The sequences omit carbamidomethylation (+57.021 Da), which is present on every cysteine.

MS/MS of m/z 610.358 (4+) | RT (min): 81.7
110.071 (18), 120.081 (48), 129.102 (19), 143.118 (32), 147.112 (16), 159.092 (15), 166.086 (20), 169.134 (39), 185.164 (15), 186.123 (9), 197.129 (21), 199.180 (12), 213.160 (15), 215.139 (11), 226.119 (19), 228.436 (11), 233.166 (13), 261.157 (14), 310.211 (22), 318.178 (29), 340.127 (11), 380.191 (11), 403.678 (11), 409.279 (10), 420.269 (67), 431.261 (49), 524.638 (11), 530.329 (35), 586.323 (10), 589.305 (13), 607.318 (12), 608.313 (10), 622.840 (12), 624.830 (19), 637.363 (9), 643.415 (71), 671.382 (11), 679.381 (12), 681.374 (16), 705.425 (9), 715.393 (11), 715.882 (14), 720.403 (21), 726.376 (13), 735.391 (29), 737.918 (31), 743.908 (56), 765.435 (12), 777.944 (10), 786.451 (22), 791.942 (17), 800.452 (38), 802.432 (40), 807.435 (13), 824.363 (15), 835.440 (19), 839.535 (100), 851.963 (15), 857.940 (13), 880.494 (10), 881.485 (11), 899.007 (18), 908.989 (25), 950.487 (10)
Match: ELHNLLDKPQLQGIPVLVLGNK, almost certain, 99%
PTMs: none; Share of listed intensity explained: 60%; Bond coverage: 13 of 21; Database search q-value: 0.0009; Measured neutral mass: 2437.403 Da; Termini: one end was not made by the enzyme; Order taken from the database: E1-H3, N4-L5, K8-Q12, P15-V16
Ion assignments: y1 147.112, y2 261.157, y3 318.178, y4 431.261, y5 530.329, y6 643.415, y8 839.535, y8++ 420.269, b3 380.191, b5 607.318, b6 720.403, b7 835.440, b12++ 715.393, b13++ 743.908, b14++ 800.452, y1-H2O 129.102, b5-H2O 589.305, b13-NH3++ 735.391, b14-NH3++ 791.942, a2 215.139, a7 807.435, int. PV-CO 169.134, int. VL-CO 185.164, int. PV 197.129, int. VL 213.160, int. PQ 226.119, int. IPV 310.211, int. PVLV 409.279, int. PQLQGI 637.363, H immonium 110.071

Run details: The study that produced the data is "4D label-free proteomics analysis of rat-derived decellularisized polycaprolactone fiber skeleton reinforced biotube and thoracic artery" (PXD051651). Sample origin: Rattus norvegicus. Decellularized scaffolds trypsin-digested; peptides separated on EASY-nLC 1000 nano-UHPLC, NSI ionization, analysed label-free (4D) on Orbitrap Exploris 480. Sample conditions: material: decellularized polycaprolactone fiber reinforced biotube. Cleavage enzyme: trypsin. Fragmented by HCD.